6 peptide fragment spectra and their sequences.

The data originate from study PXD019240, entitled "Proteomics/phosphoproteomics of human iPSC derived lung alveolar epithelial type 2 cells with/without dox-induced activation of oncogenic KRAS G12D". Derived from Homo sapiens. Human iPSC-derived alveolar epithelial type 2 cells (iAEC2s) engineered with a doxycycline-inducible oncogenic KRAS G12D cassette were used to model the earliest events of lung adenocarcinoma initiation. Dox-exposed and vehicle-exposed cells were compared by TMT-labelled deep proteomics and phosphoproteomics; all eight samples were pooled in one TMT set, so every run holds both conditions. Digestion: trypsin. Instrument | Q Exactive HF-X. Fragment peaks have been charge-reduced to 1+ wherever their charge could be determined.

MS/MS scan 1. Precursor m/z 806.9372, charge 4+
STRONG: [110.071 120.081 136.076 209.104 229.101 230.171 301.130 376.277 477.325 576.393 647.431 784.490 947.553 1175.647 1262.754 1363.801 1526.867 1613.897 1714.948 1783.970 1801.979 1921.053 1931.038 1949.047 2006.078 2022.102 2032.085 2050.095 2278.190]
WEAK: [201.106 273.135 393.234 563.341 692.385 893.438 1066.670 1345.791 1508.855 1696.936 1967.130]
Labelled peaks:
376.277: y1+ +K(+229.16)
477.325: y2+ +T
576.393: y3+ +V
647.431: y4+ +A
784.490: y5+ +H
947.553: y6+ +Y
1175.647: y8+ +PM
393.234: b1+ +(+229.16)-Y
563.341: b3+ +GI
692.385: b4+ +E
1262.754: b7+ +NVK(+229.16)
1363.801: b8+ +T
1526.867: b9+ +Y
1613.897: b10+ +S
1714.948: b11+ +T
1801.979: b12+ +S
1949.047: b13+ +F
2050.095: b14+ +T
2278.190: b16+ +PM
1345.791: b8-H2O+
1508.855: b9-H2O+
1696.936: b11-H2O+
1783.970: b12-H2O+
1931.038: b13-H2O+
2032.085: b14-H2O+
1921.053: a13+
2022.102: a14+
201.106: PM-CO internal
209.104: HA internal
229.101: PM internal
273.135: YH-CO internal
301.130: YH internal
110.071: immonium H
120.081: immonium F
136.076: immonium Y
230.171: intact tag
Putative peptide: (+229.16)-YGIENVK(+229.16)TYSTSFTPMYHAVTK(+229.16) (secure, 99%)
Precursor error: +0.0 ppm | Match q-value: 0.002 | Stretches of unproven order: G2-I3, N5-K7, P15-M16

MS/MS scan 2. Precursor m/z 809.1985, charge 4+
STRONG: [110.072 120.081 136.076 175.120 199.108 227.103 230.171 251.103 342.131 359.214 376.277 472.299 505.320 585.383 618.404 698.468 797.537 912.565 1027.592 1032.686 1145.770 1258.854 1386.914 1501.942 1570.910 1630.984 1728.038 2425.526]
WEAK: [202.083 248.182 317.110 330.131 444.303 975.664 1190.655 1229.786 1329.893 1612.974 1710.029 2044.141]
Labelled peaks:
376.277: y1+ +K(+229.16)
505.320: y2+ +E
618.404: y3+ +I
975.664: y4+ +K(+229.16)
1032.686: y5+ +G
1145.770: y6+ +L
1258.854: y7+ +L
1329.893: y8+ +A
1386.914: y9+ +G
1501.942: y10+ +D
1630.984: y11+ +E
1728.038: y12+ +P
2044.141: y15+ +SND
359.214: b1+ +(+229.16)-E
472.299: b2+ +I
585.383: b3+ +I
698.468: b4+ +L
797.537: b5+ +V
912.565: b6+ +D
1027.592: b7+ +D
1190.655: b8+ +Y
1612.974: y11-H2O+
1710.029: y12-H2O+
444.303: a2+
199.108: PE-CO internal
202.083: SN internal
227.103: PE internal
251.103: YS internal
317.110: SND internal
330.131: VDD internal
342.131: DPE internal
136.076: immonium Y
230.171: intact tag
Putative peptide: (+229.16)-EIILVDDYSNDPEDGALLGK(+229.16)IEK(+229.16) (secure, 99%)
Precursor error: -1.2 ppm | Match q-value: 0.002 | Stretches of unproven order: S9-D11

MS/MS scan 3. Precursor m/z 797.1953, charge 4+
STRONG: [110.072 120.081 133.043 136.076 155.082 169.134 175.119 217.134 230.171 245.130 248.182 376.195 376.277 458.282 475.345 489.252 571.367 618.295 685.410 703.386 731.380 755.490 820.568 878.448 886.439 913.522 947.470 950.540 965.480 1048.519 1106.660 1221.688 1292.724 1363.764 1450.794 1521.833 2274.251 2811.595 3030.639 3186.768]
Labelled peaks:
175.119: y1+ +R
376.195: y4+ +GGS
886.439: y9+
458.282: b2+ +(+229.16)-ID
571.367: b3+ +L
685.410: b4+ +N
913.522: b6+ +LD
230.171: intact tag
Putative peptide: (+229.16)-IDLNLDISPQRPRPTLQLPLANDGGSR (probable, 90%)
Precursor error: +0.0 ppm | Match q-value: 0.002 | Stretches of unproven order: I1-D2, L5-D6, I7-L18, P19-D23, G24-S26

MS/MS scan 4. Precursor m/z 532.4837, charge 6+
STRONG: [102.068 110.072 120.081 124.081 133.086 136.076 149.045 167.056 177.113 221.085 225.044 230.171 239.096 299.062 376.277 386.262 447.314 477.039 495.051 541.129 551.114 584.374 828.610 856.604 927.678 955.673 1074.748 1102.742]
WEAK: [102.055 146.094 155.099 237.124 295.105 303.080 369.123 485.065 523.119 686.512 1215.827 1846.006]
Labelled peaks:
376.277: y1+ +K(+229.16)
447.314: y2+ +A
584.374: y3+ +H
1846.006: y14+
386.262: b2+ +(+229.16)-GV
856.604: b4+ +LK(+229.16)
955.673: b5+ +V
1102.742: b6+ +F
1215.827: b7+ +L
828.610: a4+
927.678: a5+
1074.748: a6+
102.055: immonium E
110.072: immonium H
120.081: immonium F
136.076: immonium Y
230.171: intact tag
Putative peptide: (+229.16)-GVLK(+229.16)VFLENVIRDAVTYTEHAK(+229.16) (probable, 90%)
Precursor error: +1.7 ppm | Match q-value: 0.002 | Stretches of unproven order: G1-V2, L3-K4, N9-E19

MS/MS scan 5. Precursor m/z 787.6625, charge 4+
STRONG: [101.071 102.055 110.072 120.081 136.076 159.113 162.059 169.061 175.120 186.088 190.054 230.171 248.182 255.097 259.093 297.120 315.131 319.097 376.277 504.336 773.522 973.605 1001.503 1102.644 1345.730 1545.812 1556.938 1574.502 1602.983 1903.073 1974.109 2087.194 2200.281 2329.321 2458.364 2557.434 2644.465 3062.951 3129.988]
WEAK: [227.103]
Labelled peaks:
175.120: y1+ +R
773.522: y4+ +K(+229.16)LQ
973.605: y6+ +AE
1102.644: y7+ +E
1345.730: y9+ +QD
1545.812: y11+ +AE
1903.073: y12+ +K(+229.16)
1974.109: y13+ +A
2087.194: y14+ +L
2200.281: y15+ +L
2329.321: y16+ +E
2458.364: y17+ +E
2557.434: y18+ +V
2644.465: y19+ +S
190.054: b1+ +(+42.01)-M(+15.99)
319.097: b2+ +E
255.097: b2-CH4SO+
162.059: a1+
186.088: GQ internal
259.093: EE internal
297.120: EGQ-H2O internal
315.131: EGQ internal
101.071: immonium Q
102.055: immonium E
230.171: intact tag
Putative peptide: (+42.01)-M(+15.99)EGQSVEELLAK(+229.16)AEQDEAEK(+229.16)LQR (secure, 99%)
Precursor error: +1.2 ppm | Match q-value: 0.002 | Stretches of unproven order: G3-Q4, A13-E14, Q15-D16, A18-E19, K20-Q22

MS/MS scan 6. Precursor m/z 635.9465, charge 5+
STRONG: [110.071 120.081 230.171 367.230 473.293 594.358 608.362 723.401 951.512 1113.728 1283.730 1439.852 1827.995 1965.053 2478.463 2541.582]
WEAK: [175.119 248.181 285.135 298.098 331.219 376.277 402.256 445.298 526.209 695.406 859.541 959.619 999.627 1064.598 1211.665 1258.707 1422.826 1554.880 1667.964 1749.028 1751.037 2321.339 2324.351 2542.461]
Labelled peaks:
175.119: y1+ +R
1113.728: y5+
1439.852: y8+ +PND
1554.880: y9+ +D
1667.964: y10+ +I
1827.995: y11+ +C(+57.02)
1965.053: y12+ +H
367.230: b1+ +(+229.16)-H
594.358: b3+ +LN
723.401: b4+ +E
951.512: b6+ +ID
1064.598: b7+ +L
1211.665: b8+ +F
1422.826: y8-NH3+
695.406: a4+
285.135: FH internal
298.098: HC(+57.02) internal
445.298: SK(+229.16) internal
526.209: HC(+57.02)ID internal
110.071: immonium H
120.081: immonium F
230.171: intact tag
Putative peptide: (+229.16)-HLNEIDLFHC(+57.02)IDPNDSK(+229.16)HK(+229.16)R (secure, 99%)
Precursor error: -0.1 ppm | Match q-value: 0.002 | Stretches of unproven order: L2-N3, I5-D6, P13-D15, S16-K19